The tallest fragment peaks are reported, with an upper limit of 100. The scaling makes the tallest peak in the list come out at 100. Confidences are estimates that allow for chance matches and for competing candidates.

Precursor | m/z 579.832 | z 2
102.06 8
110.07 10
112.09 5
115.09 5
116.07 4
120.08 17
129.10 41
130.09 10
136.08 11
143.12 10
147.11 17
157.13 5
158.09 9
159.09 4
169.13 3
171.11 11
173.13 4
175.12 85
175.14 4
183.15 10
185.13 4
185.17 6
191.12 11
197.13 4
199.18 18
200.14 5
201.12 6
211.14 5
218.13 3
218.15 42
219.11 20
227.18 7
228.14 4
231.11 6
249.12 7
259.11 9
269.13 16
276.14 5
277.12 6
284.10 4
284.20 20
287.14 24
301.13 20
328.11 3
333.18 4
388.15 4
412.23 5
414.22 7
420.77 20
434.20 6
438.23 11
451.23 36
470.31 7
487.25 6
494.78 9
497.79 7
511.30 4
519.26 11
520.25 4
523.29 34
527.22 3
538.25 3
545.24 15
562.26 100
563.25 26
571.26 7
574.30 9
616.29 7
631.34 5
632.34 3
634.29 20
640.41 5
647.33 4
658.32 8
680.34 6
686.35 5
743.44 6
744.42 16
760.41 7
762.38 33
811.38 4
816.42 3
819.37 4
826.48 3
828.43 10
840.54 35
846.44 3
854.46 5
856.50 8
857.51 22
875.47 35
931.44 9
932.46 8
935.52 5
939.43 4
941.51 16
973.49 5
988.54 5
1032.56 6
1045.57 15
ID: IGIIKDWDAK
ID confidence: 99%
Modifications: none
Chemical formula: C54H87N13O15
Precursor neutral mass: 1157.649 Da
Order not shown by the fragments: none
Fragment assignments: 147.11 y1; 218.15 y2; 333.18 y3; 519.26 y4; 634.29 y5; 762.38 y6; 875.47 y7; 438.23 y7(2+); 988.54 y8; 494.78 y8(2+); 1045.57 y9; 523.29 y9(2+); 171.11 b2; 284.20 b3; 640.41 b6; 826.48 b7; 941.51 b8; 129.10 y1-H2O; 130.09 y1-NH3; 200.14 y2-H2O; 201.12 y2-NH3; 143.12 a2; 545.24 int. KDWD; 159.09 W immonium

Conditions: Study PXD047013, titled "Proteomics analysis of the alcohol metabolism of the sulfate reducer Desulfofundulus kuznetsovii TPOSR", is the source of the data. The biological material was derived from Desulfofundulus sp. TPOSR. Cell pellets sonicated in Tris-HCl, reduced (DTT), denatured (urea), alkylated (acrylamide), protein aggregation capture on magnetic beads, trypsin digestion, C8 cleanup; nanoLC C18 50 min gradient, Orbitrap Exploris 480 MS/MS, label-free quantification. The sample: strain: TPOSR (DSM 110707); genome: GCF_011393055.1; material: cells; treatment: lactate (20 mM) as electron donor; time: mid-exponential phase. Proteolysis was carried out with trypsin. Mass spectrometer Orbitrap Exploris 480, fragmentation HCD.